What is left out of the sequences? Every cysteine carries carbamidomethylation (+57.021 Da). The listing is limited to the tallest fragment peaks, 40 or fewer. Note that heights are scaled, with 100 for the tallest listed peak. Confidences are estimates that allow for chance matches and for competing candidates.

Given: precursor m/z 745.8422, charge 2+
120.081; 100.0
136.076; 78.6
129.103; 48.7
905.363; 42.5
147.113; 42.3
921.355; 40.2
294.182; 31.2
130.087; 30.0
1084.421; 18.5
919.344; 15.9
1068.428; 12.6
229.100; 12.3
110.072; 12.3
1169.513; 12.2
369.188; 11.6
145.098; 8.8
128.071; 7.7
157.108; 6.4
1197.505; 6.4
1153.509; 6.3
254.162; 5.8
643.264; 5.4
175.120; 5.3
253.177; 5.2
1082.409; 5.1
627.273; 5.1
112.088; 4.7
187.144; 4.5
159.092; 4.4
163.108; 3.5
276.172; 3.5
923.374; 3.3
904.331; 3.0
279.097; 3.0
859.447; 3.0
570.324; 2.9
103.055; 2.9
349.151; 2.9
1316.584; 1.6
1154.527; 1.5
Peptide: unknown
Neutral mass: 1489.670 Da

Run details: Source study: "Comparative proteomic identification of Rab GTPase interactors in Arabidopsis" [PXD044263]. This sample is of Arabidopsis thaliana origin. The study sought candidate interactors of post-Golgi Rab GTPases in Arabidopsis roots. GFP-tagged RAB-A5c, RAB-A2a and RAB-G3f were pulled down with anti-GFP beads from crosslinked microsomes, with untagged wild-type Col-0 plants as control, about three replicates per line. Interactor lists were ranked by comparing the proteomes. Sample details: strain: Col-0; material: roots; treatment: naphthyl acetic acid; dose: 5 µM; time: 3 days after treatment (17 days growth); medium: 0.3x Murashige and Skoog, 1% sucrose, liquid; extract: anti-GFP co-immunoprecipitation of crosslinked microsomes. Enzyme: trypsin. The mass spectrometer used for acquisition was Q Exactive.